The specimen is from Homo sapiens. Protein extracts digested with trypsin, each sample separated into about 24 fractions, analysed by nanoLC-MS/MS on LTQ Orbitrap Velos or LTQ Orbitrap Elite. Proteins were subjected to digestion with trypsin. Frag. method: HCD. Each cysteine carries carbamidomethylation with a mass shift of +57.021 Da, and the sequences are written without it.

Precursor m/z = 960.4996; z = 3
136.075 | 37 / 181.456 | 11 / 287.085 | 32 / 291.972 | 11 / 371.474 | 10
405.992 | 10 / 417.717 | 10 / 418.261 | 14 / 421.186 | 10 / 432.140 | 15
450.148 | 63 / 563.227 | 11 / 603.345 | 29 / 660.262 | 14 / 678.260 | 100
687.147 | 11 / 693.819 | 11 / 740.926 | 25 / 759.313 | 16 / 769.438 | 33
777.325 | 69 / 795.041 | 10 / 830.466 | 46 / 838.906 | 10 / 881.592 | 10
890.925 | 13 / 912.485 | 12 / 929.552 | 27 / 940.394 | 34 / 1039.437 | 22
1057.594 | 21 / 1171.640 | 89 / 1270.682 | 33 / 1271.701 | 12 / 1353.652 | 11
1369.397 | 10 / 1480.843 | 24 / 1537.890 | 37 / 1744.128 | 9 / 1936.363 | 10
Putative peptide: [Acetyl]-EDYLDVYVFGVGPLVNQVNINALASK (0.99)
Formula: C132H203N31O41
Precursor mass error: +0.6 ppm
Intensity explained: 75%
Residues whose order the peaks leave open: E1-D2, V8-V11, P13-V15, N19-I20, N21-A22, L23-K26
Fragment assignments: 136.075 is Imm-Y; 287.085 is b2; 418.261 is y4; 432.140 is b3-H2O; 450.148 is b3; 563.227 is b4; 603.345 is y6; 660.262 is b5-H2O; 678.260 is b5; 740.926 is y14++; 759.313 is b6-H2O; 769.438 is y15++; 777.325 is b6; 830.466 is y8; 929.552 is y9; 940.394 is b7; 1057.594 is y10; 1171.640 is y11; 1480.843 is y14; 1537.890 is y15